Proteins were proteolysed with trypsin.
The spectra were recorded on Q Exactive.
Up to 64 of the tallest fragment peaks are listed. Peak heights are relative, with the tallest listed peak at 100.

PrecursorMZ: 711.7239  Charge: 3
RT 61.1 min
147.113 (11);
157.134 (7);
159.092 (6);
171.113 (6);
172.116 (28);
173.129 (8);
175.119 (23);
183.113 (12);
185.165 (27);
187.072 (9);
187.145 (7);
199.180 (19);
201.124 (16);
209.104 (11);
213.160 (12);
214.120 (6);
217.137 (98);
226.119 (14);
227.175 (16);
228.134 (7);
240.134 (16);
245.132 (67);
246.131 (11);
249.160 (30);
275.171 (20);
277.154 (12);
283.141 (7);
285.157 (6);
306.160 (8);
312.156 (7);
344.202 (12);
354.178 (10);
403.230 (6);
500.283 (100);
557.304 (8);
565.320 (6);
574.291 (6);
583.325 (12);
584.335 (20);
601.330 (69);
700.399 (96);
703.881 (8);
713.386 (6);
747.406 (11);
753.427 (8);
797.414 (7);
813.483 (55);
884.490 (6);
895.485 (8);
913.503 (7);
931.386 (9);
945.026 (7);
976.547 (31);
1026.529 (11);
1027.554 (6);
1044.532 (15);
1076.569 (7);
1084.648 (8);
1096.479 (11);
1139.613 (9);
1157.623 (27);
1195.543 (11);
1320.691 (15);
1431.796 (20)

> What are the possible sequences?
{"MLVTEKPTGSLYIVTPQGAK": "99%"}

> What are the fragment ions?
147.113 = y1, 185.165 = LV-28 internal, 201.124 = y2-17, 213.160 = LV internal, 217.137 = a2, 226.119 = PQ internal, 245.132 = b2, 249.160 = LY-28 internal, 275.171 = y3, 277.154 = LY internal, 283.141 = PQG internal, 344.202 = b3, 354.178 = PQGA internal, 403.230 = y4, 500.283 = y5, 574.291 = b5, 583.325 = y6-18, 601.330 = y6, 700.399 = y7, 813.483 = y8, 895.485 = y17^2, 945.026 = y18^2, 976.547 = y9, 1026.529 = b10-18, 1044.532 = b10, 1139.613 = b11-18, 1157.623 = b11, 1320.691 = b12, 1431.796 = y14